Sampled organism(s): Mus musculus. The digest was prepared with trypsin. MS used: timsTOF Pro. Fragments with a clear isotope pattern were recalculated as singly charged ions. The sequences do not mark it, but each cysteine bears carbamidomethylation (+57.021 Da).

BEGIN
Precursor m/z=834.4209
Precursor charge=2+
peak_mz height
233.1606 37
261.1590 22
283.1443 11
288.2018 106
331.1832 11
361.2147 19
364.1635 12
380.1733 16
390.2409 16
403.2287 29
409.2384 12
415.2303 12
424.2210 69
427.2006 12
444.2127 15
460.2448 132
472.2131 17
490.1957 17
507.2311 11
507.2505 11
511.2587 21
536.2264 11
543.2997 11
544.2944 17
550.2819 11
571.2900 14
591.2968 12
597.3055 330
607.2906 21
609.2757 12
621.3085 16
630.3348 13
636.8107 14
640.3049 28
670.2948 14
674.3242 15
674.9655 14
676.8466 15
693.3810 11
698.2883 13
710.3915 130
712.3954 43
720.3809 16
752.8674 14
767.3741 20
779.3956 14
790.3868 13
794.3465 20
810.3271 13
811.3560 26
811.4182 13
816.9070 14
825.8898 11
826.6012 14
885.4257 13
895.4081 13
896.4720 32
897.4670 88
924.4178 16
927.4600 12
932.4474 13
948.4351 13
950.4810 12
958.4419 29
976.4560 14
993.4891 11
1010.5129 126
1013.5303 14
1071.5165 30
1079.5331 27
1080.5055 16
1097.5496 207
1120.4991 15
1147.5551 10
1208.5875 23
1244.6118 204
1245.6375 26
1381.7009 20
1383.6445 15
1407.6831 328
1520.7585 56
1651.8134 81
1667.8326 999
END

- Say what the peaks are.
  288.2018 [y2+ +IR], 403.2287 [y3+ +D], 460.2448 [y4+ +G], 597.3055 [y5+ +H], 710.3915 [y6+ +L], 896.4720 [y7+ +W], 1010.5129 [y8+ +N], 1097.5496 [y9+ +S], 1244.6118 [y10+ +F], 1407.6831 [y11+ +Y], 1520.7585 [y12+ +L], 261.1590 [b2+ +FL], 424.2210 [b3+ +Y], 571.2900 [b4+ +F], 958.4419 [b7+ +SNW], 1071.5165 [b8+ +L], 1208.5875 [b9+ +H], 993.4891 [y8-NH3+], 1079.5331 [y9-H2O+], 640.3049 [b5-H2O+], 1667.8326 [parent+]

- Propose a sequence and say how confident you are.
    FLYFSNWLHGDIR (prob. 0.99)

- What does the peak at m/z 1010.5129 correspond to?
  The ion y8+ accounts for m/z 1010.5129: the last 8 residues (NWLHGDIR), charge 1+.

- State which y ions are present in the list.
  y2, y3, y4, y5, y6, y7, y8, y9, y10, y11 and y12.

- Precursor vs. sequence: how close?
  Expected m/z 834.4201; deviation +1.0 ppm.